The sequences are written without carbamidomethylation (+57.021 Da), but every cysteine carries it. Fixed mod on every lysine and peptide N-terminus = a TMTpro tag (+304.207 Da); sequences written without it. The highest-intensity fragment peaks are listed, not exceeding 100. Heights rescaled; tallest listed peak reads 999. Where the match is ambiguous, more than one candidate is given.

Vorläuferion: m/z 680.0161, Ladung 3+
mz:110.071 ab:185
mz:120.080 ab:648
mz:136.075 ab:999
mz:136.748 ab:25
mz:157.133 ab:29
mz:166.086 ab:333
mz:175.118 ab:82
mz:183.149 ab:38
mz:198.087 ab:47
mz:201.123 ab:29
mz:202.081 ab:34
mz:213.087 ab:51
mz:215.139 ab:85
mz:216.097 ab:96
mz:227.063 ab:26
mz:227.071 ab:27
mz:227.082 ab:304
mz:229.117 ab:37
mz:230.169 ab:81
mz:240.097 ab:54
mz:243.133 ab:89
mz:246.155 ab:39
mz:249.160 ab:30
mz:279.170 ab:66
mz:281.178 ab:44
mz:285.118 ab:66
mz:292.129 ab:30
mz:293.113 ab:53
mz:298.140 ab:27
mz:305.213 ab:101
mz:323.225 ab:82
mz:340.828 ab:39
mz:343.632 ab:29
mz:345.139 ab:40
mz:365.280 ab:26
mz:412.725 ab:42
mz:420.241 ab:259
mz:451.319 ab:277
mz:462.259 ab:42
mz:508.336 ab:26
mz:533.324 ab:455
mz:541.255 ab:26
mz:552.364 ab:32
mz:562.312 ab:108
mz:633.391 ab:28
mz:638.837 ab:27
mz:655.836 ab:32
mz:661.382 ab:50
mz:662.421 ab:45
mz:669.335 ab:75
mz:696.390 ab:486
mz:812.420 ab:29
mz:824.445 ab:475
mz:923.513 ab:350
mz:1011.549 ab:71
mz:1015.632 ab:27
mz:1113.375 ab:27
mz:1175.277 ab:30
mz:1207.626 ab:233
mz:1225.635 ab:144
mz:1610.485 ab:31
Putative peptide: DLYQVSNTELYEIF
Confidence: 99%
PTMs: only the fixed ones
Molecular formula: C88[13C]7H141N17[15N]2O30
Theoretical neutral mass: 2037.0267 Da
Error: -0.1 ppm
Explained intensity: 68%
Protein's organism: Rattus norvegicus
Measured neutral mass: 2037.026 Da
Fragment assignments:
120.080,immonium F
136.075,immonium Y
166.086,y1
198.087,int(NT-H2O)
202.081,int(SN)
215.139,int(EL-CO)
216.097,int(NT)
243.133,int(EL)
279.170,y2
292.129,int(YQ)
293.113,int(YE)
305.213,whole tag
345.139,int(NTE)
420.241,b1
533.324,b2
696.390,b3
824.445,b4
923.513,b5
1207.626,b8-H2O
1225.635,b8

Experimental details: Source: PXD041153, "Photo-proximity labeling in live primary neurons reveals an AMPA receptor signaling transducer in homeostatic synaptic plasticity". Material from Rattus norvegicus was analysed. Sample details: material: primary neurons. Peptides were generated by digestion with trypsin. Data were collected on Orbitrap Exploris 480. The peak lists were processed by MaxQuant, which moves fragments of known charge to their 1+ m/z.